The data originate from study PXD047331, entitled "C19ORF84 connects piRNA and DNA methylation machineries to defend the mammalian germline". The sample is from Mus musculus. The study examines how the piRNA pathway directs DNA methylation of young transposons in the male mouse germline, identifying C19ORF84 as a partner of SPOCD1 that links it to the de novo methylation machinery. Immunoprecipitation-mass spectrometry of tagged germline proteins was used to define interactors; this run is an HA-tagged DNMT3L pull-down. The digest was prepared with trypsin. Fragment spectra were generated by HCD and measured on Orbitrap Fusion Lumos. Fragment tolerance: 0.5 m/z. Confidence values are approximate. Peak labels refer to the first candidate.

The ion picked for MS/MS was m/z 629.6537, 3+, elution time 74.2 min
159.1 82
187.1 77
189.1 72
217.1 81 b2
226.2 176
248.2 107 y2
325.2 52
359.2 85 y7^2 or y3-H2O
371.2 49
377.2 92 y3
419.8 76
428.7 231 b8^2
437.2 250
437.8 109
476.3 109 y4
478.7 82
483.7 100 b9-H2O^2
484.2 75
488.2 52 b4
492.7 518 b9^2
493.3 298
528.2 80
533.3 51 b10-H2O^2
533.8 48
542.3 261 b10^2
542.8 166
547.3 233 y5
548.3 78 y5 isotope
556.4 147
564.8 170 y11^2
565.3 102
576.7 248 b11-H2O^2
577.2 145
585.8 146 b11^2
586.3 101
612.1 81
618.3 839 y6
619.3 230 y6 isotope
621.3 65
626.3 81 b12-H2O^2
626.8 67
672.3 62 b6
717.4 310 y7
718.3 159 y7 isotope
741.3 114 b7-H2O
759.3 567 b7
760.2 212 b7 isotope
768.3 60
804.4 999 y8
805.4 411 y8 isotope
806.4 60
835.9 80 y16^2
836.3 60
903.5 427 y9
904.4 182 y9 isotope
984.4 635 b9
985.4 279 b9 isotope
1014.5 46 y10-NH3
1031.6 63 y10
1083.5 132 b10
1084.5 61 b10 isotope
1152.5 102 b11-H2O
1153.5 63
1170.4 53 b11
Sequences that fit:
#1 SEDRPSSPQVSVAAVETK, confident, 99%
Modifications: none | Formula: C78H131N23O31 | Calculated mass: 1885.9381 Da | Precursor error: +0.6 ppm | Share of listed intensity explained: 77% | Stretches of unproven order: S1-E2, D3-R4, P5-S6, T17-K18